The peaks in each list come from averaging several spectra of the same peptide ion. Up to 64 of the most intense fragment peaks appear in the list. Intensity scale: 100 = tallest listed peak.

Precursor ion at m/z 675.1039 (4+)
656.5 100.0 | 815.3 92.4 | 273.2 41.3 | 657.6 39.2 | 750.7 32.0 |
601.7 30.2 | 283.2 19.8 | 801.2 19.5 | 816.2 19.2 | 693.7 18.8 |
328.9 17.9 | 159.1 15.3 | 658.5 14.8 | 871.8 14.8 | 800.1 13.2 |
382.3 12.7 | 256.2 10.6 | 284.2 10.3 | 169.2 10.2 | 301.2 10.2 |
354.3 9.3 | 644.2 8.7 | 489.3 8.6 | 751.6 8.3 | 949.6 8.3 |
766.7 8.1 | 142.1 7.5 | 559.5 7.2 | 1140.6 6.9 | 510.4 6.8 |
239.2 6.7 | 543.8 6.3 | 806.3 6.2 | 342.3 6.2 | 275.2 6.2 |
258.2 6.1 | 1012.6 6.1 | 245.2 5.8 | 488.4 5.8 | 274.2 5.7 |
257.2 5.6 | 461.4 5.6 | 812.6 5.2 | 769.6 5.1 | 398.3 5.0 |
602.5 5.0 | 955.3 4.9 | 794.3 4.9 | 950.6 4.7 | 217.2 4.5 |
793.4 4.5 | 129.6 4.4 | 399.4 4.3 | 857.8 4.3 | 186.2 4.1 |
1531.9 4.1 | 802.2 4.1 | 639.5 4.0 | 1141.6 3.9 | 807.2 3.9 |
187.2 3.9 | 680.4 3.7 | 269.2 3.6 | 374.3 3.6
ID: NWPPFFPIIHHDIANEIPANVQK
Probability correct: 0.99
PTMs: none; Formula: C128H185N33O32; Calculated monoisotopic mass: 2696.3863 Da; Cleavages seen: 11 of 22
Fragment matches:
275.2  y2
374.3  y3
488.4  y4
559.5  y5
328.9  y6^2+
769.6  y7
793.4  y14^2+
955.3  y17^2+
800.1  y21^3+
301.2  b2
398.3  b3
693.7  b11^2+
258.2  y2-NH3
639.5  y6-NH3
283.2  b2-H2O
273.2  a2
656.5  y6 or y12^2+
159.1  imm. W

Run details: organism=Zea mays. Fragmentation: HCD. Fragment masses are of low resolution, good to about 0.5 m/z.